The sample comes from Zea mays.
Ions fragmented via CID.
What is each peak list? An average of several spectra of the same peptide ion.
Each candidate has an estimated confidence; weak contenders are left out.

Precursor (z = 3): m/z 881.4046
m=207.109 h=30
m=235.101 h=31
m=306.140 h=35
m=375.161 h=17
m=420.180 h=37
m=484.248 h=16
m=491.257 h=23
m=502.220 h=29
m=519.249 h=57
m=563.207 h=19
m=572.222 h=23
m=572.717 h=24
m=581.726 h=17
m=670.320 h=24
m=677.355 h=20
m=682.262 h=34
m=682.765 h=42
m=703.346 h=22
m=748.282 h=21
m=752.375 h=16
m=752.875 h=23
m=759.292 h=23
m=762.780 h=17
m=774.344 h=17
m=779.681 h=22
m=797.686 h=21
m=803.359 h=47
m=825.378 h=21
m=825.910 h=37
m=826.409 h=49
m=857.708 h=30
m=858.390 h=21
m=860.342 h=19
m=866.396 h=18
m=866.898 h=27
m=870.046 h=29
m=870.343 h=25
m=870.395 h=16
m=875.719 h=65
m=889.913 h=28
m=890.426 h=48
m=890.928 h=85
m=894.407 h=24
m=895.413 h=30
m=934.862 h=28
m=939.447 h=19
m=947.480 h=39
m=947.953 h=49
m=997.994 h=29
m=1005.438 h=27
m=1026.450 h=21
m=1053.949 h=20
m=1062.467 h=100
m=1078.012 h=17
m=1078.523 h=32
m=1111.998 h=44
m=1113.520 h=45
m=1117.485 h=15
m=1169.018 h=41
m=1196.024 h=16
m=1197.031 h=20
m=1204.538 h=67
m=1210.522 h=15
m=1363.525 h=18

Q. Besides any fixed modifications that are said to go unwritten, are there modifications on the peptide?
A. Yes. On the peptide: carbamidomethylation on C9.

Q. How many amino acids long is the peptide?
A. 21 residues long.

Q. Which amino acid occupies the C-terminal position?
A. H, that is, histidine.

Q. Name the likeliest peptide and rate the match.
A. AYANVNDYC[+57.0215]WHQLISHWLNTH
Assignment confidence: 0.99
Also possible: none in contention

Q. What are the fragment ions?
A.
ion	m/z
y4	484.248
y5	670.320
y7	894.407
y13(2+)	866.396
y15(2+)	1005.438
y16(2+)	1062.467
y17(2+)	1111.998
y18(2+)	1169.018
y18(3+)	779.681
y19(2+)	1204.538
y19(3+)	803.359
y20(3+)	857.708
b2	235.101
b3	306.140
b4	420.180
b5	519.249
y16-NH3(2+)	1053.949
y19-NH3(2+)	1196.024
b5-NH3	502.220
a2	207.109
a5	491.257
prec-NH3(3+)	875.719
y13(2+) iso1	866.898